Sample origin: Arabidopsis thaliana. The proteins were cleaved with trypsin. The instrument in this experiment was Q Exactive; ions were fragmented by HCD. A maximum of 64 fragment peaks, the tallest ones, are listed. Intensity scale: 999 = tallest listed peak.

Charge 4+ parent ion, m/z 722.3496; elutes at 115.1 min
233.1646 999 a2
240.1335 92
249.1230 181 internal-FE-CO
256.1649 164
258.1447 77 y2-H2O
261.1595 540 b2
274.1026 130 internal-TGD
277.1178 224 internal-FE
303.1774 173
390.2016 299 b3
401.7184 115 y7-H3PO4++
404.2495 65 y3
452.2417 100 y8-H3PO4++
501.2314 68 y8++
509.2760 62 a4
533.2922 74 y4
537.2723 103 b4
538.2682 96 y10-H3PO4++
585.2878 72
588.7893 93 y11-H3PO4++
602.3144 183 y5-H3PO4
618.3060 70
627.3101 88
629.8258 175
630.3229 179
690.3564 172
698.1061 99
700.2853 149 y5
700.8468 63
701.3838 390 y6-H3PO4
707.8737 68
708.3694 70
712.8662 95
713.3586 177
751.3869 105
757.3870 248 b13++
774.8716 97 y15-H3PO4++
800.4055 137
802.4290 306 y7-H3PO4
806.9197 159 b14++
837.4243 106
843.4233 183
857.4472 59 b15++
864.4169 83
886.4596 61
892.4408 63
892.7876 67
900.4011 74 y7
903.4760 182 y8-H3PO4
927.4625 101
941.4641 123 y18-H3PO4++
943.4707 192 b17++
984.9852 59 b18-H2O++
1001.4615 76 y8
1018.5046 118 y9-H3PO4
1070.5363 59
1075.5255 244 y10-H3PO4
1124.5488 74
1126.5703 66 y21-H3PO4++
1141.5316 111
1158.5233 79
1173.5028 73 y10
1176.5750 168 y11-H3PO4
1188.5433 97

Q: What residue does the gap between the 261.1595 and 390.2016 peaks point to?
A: The separation is 129.0421, consistent with glutamate (E) at residue mass 129.0426.

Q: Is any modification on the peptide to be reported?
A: Yes, modified as follows: phosphorylation on S21.

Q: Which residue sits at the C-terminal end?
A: K, lysine.

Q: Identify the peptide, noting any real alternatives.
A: {"LFEFLEKPHVTGDVTGDTTVS(ph)EKEK": "99%"}

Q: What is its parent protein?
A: DEK domain-containing chromatin-associated protein 3 (DEK3, Q9SUA1), residues 448 to 472 (not unique: other genes encoding it, 4).

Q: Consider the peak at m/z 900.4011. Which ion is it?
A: The m/z 900.4011 peak is y7, meaning the last 7 residues (TVSEKEK), charge 1+.